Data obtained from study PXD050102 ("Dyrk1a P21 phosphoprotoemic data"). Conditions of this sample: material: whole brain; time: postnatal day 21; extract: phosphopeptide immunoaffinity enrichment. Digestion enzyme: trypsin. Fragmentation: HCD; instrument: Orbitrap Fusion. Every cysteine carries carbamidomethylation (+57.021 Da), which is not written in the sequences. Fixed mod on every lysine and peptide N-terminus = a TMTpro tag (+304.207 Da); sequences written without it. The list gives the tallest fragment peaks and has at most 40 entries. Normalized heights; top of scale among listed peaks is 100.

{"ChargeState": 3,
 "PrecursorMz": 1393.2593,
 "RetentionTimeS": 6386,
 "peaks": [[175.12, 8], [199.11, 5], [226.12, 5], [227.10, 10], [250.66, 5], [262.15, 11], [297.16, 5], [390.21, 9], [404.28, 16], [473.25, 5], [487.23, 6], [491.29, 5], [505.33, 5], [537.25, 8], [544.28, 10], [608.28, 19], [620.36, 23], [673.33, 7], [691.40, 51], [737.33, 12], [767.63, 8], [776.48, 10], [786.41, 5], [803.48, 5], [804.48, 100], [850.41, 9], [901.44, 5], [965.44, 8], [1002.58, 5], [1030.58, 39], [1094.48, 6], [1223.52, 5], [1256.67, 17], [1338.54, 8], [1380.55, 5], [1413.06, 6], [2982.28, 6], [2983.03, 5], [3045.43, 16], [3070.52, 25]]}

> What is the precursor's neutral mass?
The value is 4176.756 Da, the product of (m/z − 1.00728) and 3.

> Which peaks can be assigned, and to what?
y1 = 175.12, int. PE-CO = 199.11, int. PAG = 226.12, int. PE = 227.10, y2 = 262.15, int. PAGA = 297.16, y3 = 390.21, b1 = 404.28, y4-CH4SO = 473.25, b2 = 505.33, y4 = 537.25, y5-CH4SO = 544.28, y5 = 608.28, b3 = 620.36, y6-CH4SO = 673.33, b4 = 691.40, y6 = 737.33, a5 = 776.48, y7-CH4SO = 786.41, b5 = 804.48, y7 = 850.41, y8-CH4SO = 901.44, y8 = 965.44, a7 = 1002.58, b7 = 1030.58, y9 = 1094.48, y10 = 1223.52, b9 = 1256.67, y11 = 1338.54

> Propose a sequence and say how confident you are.
VTDALPEPEPAGAM[Oxidation]AAS[Phospho]EEGEEEEDEEDLEAM[Oxidation]QSR - 0.99

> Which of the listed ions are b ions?
b1, b2, b3, b4, b5, b7 and b9.

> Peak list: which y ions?
y1, y2, y3, y4, y5, y6, y7, y8, y9, y10 and y11.

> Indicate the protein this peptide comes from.
Charged multivesicular body protein 3 (Chmp3, Q9CQ10), residues 184 to 218.